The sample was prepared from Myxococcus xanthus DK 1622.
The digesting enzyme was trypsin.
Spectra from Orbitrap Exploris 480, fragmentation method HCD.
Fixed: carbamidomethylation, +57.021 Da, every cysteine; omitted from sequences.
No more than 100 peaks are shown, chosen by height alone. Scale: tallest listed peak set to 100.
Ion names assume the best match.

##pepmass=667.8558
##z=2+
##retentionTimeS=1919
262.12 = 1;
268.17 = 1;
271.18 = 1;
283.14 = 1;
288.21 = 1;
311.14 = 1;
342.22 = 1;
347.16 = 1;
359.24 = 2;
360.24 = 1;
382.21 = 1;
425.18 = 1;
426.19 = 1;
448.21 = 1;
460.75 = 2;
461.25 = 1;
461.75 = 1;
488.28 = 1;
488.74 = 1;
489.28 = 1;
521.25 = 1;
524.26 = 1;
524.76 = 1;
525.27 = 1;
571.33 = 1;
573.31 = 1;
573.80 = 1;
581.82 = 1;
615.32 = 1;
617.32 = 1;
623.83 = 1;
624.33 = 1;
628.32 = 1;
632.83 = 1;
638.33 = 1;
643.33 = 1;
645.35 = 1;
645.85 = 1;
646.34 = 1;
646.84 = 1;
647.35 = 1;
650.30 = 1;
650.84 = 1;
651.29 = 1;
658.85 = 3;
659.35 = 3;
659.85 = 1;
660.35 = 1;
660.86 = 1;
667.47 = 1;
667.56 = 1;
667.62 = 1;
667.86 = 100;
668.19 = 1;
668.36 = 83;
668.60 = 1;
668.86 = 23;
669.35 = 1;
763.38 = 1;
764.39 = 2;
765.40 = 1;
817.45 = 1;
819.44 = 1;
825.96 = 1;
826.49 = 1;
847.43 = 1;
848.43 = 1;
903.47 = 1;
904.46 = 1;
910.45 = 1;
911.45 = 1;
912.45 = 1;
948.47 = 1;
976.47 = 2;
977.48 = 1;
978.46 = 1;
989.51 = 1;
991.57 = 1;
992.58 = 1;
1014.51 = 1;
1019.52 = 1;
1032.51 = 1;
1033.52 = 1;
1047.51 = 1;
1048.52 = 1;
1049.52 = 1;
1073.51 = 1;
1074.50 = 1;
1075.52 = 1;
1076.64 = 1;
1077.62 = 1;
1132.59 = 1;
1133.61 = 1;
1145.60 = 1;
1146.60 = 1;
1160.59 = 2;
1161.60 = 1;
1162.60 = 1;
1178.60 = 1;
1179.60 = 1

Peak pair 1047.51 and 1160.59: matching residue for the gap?
Difference 113.08, in line with leucine or isoleucine (L/I) (residue mass 113.08).

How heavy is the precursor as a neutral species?
Neutral mass: 1333.697 Da; formula: (m/z − 1.00728) × 2.

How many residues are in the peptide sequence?
11 residues long.

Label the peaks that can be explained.
b3-H2O = 268.17; y2-NH3 = 271.18; y2 = 288.21; y3-NH3 = 342.22; y3 = 359.24; y3 M+1 = 360.24; y7^2 = 460.75; y7^2 M+1 = 461.25; y4 = 488.28; b8^2 = 488.74; y4 M+1 = 489.28; b9^2 = 524.26; b9^2 M+1 = 524.76; y8^2 = 525.27; b5 = 571.33; y9-NH3^2 = 573.31; y9^2 = 581.82; y5 = 617.32; y10-NH3^2 = 623.83; y10-NH3^2 M+1 = 624.33; prec-H2O^2 = 658.85; prec-NH3^2 = 659.35; prec-NH3^2 M+1 = 659.85; prec-NH3^2 M+2 = 660.35; prec^2 = 667.86; prec^2 M+1 = 668.36; prec^2 M+2 = 668.86; y6 = 764.39; y6 M+1 = 765.40; a7 = 819.44; b7 = 847.43; b7 M+1 = 848.43; y7-NH3 = 903.47; a8 = 948.47; b8 = 976.47; b8 M+1 = 977.48; a9 = 1019.52; y8-NH3 = 1032.51; y8-NH3 M+1 = 1033.52; b9 = 1047.51; b9 M+1 = 1048.52; b9 M+2 = 1049.52; y9-NH3 = 1145.60; b10 = 1160.59; b10 M+1 = 1161.60; b10 M+2 = 1162.60

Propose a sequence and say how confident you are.
1) ATLERFEEALR | 0.99